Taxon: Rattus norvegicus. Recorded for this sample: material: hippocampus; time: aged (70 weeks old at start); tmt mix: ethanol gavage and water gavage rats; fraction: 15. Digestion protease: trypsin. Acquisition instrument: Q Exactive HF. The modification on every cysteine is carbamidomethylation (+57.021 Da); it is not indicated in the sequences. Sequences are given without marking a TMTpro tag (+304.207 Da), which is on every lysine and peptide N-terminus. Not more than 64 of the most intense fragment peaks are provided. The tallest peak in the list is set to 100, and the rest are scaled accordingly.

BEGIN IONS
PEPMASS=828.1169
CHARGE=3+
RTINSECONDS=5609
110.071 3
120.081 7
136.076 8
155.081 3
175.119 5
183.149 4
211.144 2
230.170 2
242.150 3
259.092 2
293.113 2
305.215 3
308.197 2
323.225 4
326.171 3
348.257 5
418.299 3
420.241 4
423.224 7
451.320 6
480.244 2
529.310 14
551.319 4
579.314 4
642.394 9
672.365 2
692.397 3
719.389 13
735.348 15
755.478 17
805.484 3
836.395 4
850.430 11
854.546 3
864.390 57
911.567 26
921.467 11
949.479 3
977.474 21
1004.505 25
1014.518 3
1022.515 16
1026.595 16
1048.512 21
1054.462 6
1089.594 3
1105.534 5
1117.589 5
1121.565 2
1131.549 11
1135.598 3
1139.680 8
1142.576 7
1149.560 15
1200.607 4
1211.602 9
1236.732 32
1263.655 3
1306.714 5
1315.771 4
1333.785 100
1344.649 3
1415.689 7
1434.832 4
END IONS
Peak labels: 1333.785 is y13, 864.390 is b5, 1236.732 is y12, 911.567 is y9, 977.474 is b6, 1048.512 is b7, 755.478 is y7, 1026.595 is y10, 1149.560 is b8, 735.348 is b4, 529.310 is y5, 1131.549 is b8-H2O, 642.394 is y6, 1139.680 is y11, 423.224 is int. PPLD, 175.119 is y1, 1315.771 is y13-H2O, 836.395 is a5, 420.241 is b1, 579.314 is int. PPLDGV, 183.149 is int. PL-CO, 1434.832 is y14, 305.215 is whole tag, 949.479 is a6, 854.546 is y8, 326.171 is int. PLD, 155.081 is int. PG, 1121.565 is a8, 259.092 is int. EE, 211.144 is int. PL, 308.197 is int. PPL, 480.244 is int. PPLDG
Rank 1: DGEEELATPPLDGVILPGVTR
Reliability: secure, 99%
Mods: only the fixed ones
Chemical formula: C103[13C]7H181N25[15N]2O37
Calculated monoisotopic mass: 2481.3287 Da
Precursor mass error: +0.1 ppm
Share of listed intensity explained: 69%
Bonds covered: 15 of 20
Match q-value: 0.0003
Neutral mass: 2481.329 Da
Order not shown by the fragments: G2-E4, P17-T20